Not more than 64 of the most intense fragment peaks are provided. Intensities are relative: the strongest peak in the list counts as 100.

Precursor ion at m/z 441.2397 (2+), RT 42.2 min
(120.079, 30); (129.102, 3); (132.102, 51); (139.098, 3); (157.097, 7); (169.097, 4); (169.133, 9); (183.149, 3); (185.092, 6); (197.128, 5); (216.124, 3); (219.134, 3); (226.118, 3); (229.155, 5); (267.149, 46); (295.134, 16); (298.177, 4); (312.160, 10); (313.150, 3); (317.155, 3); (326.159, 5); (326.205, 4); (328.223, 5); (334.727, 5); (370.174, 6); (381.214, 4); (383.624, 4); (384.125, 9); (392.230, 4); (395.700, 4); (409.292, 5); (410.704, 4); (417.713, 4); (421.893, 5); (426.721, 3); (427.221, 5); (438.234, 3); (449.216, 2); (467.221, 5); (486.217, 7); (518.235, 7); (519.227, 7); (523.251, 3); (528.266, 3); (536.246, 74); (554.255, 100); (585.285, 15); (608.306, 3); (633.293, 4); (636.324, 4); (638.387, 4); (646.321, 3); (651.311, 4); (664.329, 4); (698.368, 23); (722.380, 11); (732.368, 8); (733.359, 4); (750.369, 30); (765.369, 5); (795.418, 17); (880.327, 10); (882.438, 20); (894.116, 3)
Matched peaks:
- y1, 132.102
- y3, 328.223
- b2, 185.092
- b3, 313.150
- b4, 370.174
- b5, 467.221
- b6, 554.255
- b7, 651.311
- b8, 750.369
- b5-H2O, 449.216
- b6-H2O, 536.246
- b7-H2O, 633.293
- b8-H2O, 732.368
- b8-NH3, 733.359
- a2, 157.097
- a8, 722.380
- int PV-CO, 169.133
- int PV, 197.128
- int PQ, 226.118
- int PSPV, 381.214
What it could be:
#1 SPQGPSPVL, 0.98
Molecular formula: C39H64N10O13
Monoisotopic mass: 880.4654 Da
Precursor error: -0.7 ppm
Explained intensity: 51%
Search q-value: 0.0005
From protein: Cell cycle checkpoint control protein RAD9A (RAD9A, Q99638)
Protein positions: 375-383
Organism: Homo sapiens
Order not shown by the fragments: S1-P2

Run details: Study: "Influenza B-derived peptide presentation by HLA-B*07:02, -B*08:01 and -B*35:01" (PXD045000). The sample material stems from Homo sapiens. Sample conditions: strain: C1R.B*07:02; material: B-lymphoblastoid cells; genotype: transfected with HLA-B*07:02; treatment: uninfected; extract: HLA class I peptides immunopurified with W6/32 antibody; fraction: pool 2. The experiment did not involve protease digestion of the sample. The spectra were recorded on Q Exactive.